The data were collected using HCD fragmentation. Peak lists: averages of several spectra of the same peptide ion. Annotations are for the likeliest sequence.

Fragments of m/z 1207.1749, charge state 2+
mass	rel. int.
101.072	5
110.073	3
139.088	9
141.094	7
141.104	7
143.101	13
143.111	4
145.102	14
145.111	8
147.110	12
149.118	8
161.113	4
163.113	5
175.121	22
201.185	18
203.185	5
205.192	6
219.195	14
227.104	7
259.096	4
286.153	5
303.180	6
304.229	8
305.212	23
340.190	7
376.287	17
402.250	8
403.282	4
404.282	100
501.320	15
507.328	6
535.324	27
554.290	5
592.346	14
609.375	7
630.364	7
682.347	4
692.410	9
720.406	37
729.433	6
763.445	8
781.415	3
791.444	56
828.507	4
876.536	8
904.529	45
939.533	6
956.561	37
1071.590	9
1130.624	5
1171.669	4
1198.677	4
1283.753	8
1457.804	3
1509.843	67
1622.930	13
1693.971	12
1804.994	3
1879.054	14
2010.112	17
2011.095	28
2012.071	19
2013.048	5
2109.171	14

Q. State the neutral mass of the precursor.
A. 2412.335 Da, from (m/z − 1.00728) × 2.

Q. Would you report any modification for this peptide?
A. Affirmative: an iTRAQ 8-plex tag on the N-terminus.

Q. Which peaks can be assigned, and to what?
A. 175.121 is y1 +R, 303.180 is y2 +Q, 402.250 is y3 +V, 501.320 is y4 +V, 630.364 is y5 +E, 729.433 is y6 +V, 828.507 is y7 +V, 956.561 is y8 +Q, 1071.590 is y9 +D, 1283.753 is y11 +LV, 1509.843 is y13 +PE, 1622.930 is y14 +L, 1693.971 is y15 +A, 1879.054 is y17 +GQ, 2010.112 is y18 +M, 404.282 is b1 +[+304.2054]-V, 535.324 is b2 +M, 592.346 is b3 +G, 720.406 is b4 +Q, 791.444 is b5 +A, 904.529 is b6 +L, 1130.624 is b8 +PE, 1457.804 is b11 +LVD, 286.153 is y2-NH3, 939.533 is y8-NH3, 1804.994 is y16-NH3, 376.287 is a1, 507.328 is a2, 692.410 is a4, 763.445 is a5, 876.536 is a6, 1198.677 is p-NH3^2, 227.104 is internal PE, 340.190 is internal LPE, 554.290 is internal PELVD, 682.347 is internal PELVDQ, 101.072 is imm Q, 305.212 is intact tag, 2011.095 is y18 M+1, 2012.071 is y18 M+2, 2013.048 is y18 M+3

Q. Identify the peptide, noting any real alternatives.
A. [+304.2054]-VMGQALPELVDQVVEVVQR - 99%